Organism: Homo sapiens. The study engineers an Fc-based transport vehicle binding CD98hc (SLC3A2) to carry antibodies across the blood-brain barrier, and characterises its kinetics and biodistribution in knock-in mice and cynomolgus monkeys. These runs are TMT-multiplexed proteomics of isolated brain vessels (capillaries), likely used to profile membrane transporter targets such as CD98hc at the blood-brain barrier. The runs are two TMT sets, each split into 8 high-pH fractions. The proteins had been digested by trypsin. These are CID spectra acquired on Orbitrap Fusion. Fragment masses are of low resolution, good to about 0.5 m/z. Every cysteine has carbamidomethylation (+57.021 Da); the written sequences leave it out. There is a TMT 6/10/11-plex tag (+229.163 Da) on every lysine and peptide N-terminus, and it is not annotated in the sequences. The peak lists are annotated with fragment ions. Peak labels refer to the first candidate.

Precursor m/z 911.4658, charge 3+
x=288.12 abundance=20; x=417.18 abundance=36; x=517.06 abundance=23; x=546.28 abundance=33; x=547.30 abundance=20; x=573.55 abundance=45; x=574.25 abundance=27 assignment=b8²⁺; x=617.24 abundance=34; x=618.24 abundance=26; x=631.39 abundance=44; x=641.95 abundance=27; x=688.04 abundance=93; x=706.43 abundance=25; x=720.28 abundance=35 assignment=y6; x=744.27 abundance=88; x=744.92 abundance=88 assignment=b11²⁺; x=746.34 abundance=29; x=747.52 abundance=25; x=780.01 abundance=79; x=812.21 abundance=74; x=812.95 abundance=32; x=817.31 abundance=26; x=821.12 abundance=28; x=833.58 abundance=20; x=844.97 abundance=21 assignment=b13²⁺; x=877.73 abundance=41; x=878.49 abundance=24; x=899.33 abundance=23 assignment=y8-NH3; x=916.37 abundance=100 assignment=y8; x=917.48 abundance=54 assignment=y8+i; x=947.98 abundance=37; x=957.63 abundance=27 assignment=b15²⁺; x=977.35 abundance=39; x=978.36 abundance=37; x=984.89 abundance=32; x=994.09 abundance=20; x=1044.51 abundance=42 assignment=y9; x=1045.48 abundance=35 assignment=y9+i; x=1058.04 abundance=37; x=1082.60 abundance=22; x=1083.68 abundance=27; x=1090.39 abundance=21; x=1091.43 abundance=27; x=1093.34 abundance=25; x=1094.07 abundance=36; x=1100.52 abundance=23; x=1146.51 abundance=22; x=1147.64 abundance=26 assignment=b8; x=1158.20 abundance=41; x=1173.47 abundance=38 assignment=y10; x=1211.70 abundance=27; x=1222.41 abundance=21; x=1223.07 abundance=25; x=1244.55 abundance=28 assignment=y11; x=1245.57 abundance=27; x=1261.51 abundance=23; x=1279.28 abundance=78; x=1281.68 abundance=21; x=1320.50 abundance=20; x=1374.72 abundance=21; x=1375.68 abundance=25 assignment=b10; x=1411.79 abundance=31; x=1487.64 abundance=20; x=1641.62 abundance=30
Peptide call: EVN[Deamidated]ENFAIDLIAEQPVSEVETR (tentative); EVNEN[Deamidated]FAIDLIAEQPVSEVETR (speculative); EVNENFAIDLIAEQ[Deamidated]PVSEVETR (speculative); EVNENFAIDLIAEQPVSEVETR via the M+1 peak (speculative)
Precursor neutral mass: 2731.376 Da